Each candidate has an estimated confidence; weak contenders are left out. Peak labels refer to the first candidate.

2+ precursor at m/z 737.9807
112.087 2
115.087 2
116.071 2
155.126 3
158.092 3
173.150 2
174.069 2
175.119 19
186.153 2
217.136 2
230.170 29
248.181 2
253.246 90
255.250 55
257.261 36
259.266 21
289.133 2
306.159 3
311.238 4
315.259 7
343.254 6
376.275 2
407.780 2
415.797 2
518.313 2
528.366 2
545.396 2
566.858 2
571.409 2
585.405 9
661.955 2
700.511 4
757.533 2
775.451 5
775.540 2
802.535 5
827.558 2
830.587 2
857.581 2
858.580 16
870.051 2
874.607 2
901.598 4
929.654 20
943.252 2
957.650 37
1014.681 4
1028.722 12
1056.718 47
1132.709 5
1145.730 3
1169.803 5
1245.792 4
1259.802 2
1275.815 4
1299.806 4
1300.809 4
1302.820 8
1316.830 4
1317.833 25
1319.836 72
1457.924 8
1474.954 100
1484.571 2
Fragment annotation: 112.087 = Imm-R-NH3, 158.092 = y(1)-NH3, 175.119 = y(1), 230.170 = intact tag, 289.133 = y(2)-NH3, 306.159 = y(2), 315.259 = a(1), 343.254 = b(1), 518.313 = y(4), 566.858 = y(8)++, 585.405 = b(7)++, 700.511 = b(2), 757.533 = b(3), 775.451 = y(7), 830.587 = a(4), 858.580 = b(4), 929.654 = a(5), 957.650 = b(5), 1028.722 = a(6), 1056.718 = b(6), 1132.709 = y(8), 1169.803 = b(7), 1474.954 = precursor
Top candidate: (tmt)-IK(tmt)GTVVLMR 99%
PTMs: a TMT 6/10/11-plex tag on the N-terminus and a TMT 6/10/11-plex tag on K2
Theoretical neutral mass: 1473.9471 Da
Precursor mass error: -0.2 ppm
Intensity explained: 46%
Bonds covered: 8 of 8
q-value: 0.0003
Observed mass: 1473.947 Da

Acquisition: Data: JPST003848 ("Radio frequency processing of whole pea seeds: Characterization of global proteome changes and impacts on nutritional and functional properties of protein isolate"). The biological source of the sample is Lathyrus oleraceus subsp. oleraceus. Conditions of this sample: material: seed protein isolate. Protein digestion was performed with trypsin. Measurements were performed with Q Exactive as the instrument.